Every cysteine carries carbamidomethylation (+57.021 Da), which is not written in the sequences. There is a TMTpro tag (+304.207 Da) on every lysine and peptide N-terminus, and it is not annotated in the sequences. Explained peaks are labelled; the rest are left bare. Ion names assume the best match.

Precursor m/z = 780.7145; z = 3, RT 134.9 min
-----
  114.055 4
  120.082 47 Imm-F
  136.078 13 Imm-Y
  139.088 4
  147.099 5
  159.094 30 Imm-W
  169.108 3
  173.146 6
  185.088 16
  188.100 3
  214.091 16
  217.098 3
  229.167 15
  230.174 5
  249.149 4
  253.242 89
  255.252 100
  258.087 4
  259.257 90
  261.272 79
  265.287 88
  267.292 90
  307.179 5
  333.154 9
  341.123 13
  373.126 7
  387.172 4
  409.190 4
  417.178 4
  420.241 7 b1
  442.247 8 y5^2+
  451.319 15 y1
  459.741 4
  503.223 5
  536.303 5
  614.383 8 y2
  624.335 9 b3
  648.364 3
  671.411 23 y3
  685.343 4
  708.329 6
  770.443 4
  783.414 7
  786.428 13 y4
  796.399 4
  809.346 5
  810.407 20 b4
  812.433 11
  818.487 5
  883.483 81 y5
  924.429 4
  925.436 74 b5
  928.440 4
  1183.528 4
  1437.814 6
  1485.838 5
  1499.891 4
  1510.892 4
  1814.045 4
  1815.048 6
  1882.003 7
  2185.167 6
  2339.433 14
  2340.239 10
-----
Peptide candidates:
#1 DFGWDPCFQPDGYK [99%]
Elemental formula: C96[13C]14H152N20[15N]4O30S
Calculated monoisotopic mass: 2339.1178 Da
Protein: Inosine triphosphate pyrophosphatase (Itpa, A0A9J7G5M3)
Protein's organism: Cricetulus griseus
Order taken from the database: F2-G3, P6-Q9

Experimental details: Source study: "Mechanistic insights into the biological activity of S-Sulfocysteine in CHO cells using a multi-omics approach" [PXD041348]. Origin (species): Cricetulus griseus. Experimental condition: run type: fraction series; strain: CHO-K1 GS; material: cells; extract: tryptic peptides, high pH reversed-phase fraction; fraction: fraction 3. Proteins were subjected to digestion with trypsin. Instrument used: timsTOF Pro.